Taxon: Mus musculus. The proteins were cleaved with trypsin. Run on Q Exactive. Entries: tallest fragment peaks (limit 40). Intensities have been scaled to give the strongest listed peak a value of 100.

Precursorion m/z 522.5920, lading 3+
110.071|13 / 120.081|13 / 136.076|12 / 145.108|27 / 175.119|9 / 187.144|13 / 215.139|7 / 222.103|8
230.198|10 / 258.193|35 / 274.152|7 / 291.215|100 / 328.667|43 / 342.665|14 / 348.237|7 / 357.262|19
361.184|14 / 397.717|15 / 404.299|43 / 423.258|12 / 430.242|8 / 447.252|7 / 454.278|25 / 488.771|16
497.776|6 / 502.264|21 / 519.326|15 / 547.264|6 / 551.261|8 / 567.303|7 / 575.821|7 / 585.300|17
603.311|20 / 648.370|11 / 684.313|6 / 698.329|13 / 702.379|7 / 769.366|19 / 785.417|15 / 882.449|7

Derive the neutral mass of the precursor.
With 1.00728 as the proton mass, (m/z − 1.00728) × 3 = 1564.754 Da.

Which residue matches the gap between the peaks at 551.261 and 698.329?
The peaks are 147.068 apart, matching phenylalanine (F) with residue mass 147.068.

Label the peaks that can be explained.
- 175.119: y1 +R
- 551.261: y5
- 698.329: y6 +F
- 769.366: y7 +A
- 882.449: y8 +L
- 361.184: b2 +(+144.10)-TD
- 547.264: b3 +W
- 342.665: b4++ +H
- 110.071: imm(H)
- 120.081: imm(F)
- 145.108: cleaved tag

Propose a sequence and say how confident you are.
(+144.10)-TDWHLAFTGMSR
Est. probability: 0.99

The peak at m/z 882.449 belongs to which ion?
The identity of the m/z 882.449 peak is y8: the last 8 residues (LAFTGMSR), charge 1+.

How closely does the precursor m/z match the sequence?
Against the calculated m/z of 522.5932, the error is -2.3 ppm.

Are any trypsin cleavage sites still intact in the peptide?
None.

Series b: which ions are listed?
b2, b3 and b4.